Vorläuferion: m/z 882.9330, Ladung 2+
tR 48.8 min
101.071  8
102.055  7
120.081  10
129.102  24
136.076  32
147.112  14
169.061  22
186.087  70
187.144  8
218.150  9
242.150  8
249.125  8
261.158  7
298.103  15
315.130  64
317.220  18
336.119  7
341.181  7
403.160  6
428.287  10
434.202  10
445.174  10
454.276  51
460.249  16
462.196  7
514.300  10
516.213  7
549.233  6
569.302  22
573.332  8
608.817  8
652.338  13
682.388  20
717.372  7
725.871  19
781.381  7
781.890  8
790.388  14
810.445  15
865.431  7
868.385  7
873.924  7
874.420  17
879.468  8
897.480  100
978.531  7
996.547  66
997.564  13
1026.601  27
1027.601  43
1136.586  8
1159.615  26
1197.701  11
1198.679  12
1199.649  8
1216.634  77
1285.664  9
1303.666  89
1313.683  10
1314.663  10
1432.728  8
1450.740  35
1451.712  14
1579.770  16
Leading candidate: GQEFSGYVSQLDHGLK - very strong
Modified residues: none | Calculated monoisotopic mass: 1763.8479 Da | Mass error: +2.0 ppm | Share of listed intensity explained: 78% | Organism: Cellulophaga lytica | Precursor neutral mass: 1763.851 Da | Residues whose order the peaks leave open: G1-Q2, G14-L15
Interpreted peaks: 897.480 -> y8, 1303.666 -> y12, 1216.634 -> y11, 186.087 -> b2, 996.547 -> y9, 315.130 -> b3, 454.276 -> y4, 1450.740 -> y13, 136.076 -> immonium Y, 1159.615 -> y10, 129.102 -> y1-H2O, 169.061 -> b2-NH3, 569.302 -> y5, 682.388 -> y6, 725.871 -> y13(2+), 317.220 -> y3, 874.420 -> precursor-NH3(2+), 1579.770 -> y14, 810.445 -> y7, 298.103 -> b3-NH3, 147.112 -> y1, 790.388 -> y14(2+), 652.338 -> y12(2+), 445.174 -> b4-NH3, 120.081 -> immonium F, 434.202 -> a4, 1285.664 -> y12-H2O, 101.071 -> immonium Q, 1432.728 -> y13-H2O, 781.890 -> y14-NH3(2+), 879.468 -> y8-H2O, 608.817 -> y11(2+), 242.150 -> int QL, 781.381 -> y14-H2O(2+), 868.385 -> b8, 102.055 -> immonium E, 873.924 -> precursor-H2O(2+), 978.531 -> y9-H2O, 462.196 -> b4, 549.233 -> b5

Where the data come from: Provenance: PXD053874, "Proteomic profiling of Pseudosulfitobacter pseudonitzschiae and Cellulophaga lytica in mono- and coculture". The study's record names Cellulophaga lytica and Pseudosulfitobacter pseudonitzschiae. Experimental condition: material: cells from agar colonies; medium: RMAR agar (1.2% agar). enzyme=trypsin. Acquisition details: instrument Orbitrap Exploris 480, fragmentation HCD.